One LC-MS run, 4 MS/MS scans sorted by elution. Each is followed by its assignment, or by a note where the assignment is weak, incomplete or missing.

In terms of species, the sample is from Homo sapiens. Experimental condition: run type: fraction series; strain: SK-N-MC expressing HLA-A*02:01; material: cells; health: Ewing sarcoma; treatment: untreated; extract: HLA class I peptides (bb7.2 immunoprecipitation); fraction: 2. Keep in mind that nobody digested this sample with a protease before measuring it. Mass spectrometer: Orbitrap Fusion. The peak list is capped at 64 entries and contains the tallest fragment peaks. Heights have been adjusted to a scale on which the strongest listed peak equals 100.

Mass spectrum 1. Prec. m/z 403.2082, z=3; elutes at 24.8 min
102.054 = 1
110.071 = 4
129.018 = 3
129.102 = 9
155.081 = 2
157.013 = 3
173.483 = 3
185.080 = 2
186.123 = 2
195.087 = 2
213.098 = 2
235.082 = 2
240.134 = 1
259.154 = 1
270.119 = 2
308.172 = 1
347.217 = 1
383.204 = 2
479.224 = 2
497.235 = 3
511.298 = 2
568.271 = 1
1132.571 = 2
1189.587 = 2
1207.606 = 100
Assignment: (-17.03)-QAGKEAEKLGHG - high, 90%
What each peak is: {"1207.606": "p", "110.071": "imm(H)", "497.235": "b5", "213.098": "y2", "1132.571": "b11", "270.119": "y3", "195.087": "y2-H2O", "383.204": "y4", "155.081": "a2", "479.224": "b5-H2O", "511.298": "y5", "102.054": "imm(E)", "568.271": "b6"}

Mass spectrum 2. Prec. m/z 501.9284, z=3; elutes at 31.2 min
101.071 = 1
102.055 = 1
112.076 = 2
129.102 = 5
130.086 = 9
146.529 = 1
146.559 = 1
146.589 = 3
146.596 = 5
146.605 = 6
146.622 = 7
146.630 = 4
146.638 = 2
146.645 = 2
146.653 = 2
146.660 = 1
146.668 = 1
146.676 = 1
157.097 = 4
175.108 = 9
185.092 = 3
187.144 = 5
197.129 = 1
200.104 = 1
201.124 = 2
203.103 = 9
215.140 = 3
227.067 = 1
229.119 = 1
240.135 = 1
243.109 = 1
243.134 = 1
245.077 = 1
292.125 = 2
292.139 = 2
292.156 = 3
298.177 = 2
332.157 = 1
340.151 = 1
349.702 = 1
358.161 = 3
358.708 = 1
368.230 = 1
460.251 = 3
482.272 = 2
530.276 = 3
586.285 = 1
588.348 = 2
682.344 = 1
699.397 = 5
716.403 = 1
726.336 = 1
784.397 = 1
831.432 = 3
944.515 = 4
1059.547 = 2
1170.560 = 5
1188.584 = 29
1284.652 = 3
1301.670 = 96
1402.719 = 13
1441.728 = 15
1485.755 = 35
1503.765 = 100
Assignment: TTIEDLDQKKNQA - very high, 99%
What each peak is: {"1503.765": "p", "1301.670": "y11", "1188.584": "y10", "1402.719": "y12", "175.108": "a2", "203.103": "b2", "187.144": "internal TI-CO", "944.515": "y8", "831.432": "y7", "530.276": "y9++", "1284.652": "y11-NH3", "215.140": "internal TI", "185.092": "b2-H2O", "460.251": "y4", "358.161": "internal IED", "201.124": "internal DL-CO", "1059.547": "y9", "298.177": "b3-H2O", "588.348": "y5", "102.055": "imm(E)", "229.119": "internal DL", "358.708": "y6++", "227.067": "internal ED-H2O", "716.403": "y6", "332.157": "y3", "340.151": "internal IED-H2O", "243.134": "internal IE", "586.285": "y10-NH3++", "101.071": "imm(Q)", "243.109": "internal NQ", "200.104": "y2-H2O", "245.077": "internal ED", "197.129": "internal TI-H2O"}

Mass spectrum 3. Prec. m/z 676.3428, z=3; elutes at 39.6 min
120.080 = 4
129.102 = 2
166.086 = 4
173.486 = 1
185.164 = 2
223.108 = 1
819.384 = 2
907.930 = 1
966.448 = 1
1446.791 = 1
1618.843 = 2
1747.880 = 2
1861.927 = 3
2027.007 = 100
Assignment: VIKEKYGKDATNVGDEGGF - high, 90%
What each peak is: {"2027.007": "p", "120.080": "imm(F)", "166.086": "y1", "1861.927": "b18", "1747.880": "b16", "1618.843": "b15", "185.164": "a2", "1446.791": "b13", "907.930": "y17++", "223.108": "y2"}

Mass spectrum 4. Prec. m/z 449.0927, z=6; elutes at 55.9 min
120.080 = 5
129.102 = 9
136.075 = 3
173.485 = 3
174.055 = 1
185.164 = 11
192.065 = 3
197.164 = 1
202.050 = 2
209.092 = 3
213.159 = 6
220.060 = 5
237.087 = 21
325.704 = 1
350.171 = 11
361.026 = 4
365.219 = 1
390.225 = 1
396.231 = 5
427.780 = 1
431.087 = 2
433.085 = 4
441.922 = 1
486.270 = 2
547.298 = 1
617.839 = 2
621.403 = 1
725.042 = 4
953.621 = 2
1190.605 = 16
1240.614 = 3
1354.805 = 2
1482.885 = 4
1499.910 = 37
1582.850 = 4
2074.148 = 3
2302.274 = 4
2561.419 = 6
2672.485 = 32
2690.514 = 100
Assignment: KLFNLSKEDDVRQYVVRKPLNK - low, 60%
What each peak is: {"1499.910": "y12", "1190.605": "b10", "129.102": "y1-H2O", "2561.419": "y21", "120.080": "imm(F)", "1482.885": "y12-NH3", "2074.148": "y17", "136.075": "imm(Y)", "953.621": "y8", "486.270": "b4-NH3", "427.780": "y7++", "547.298": "internal VRQY"}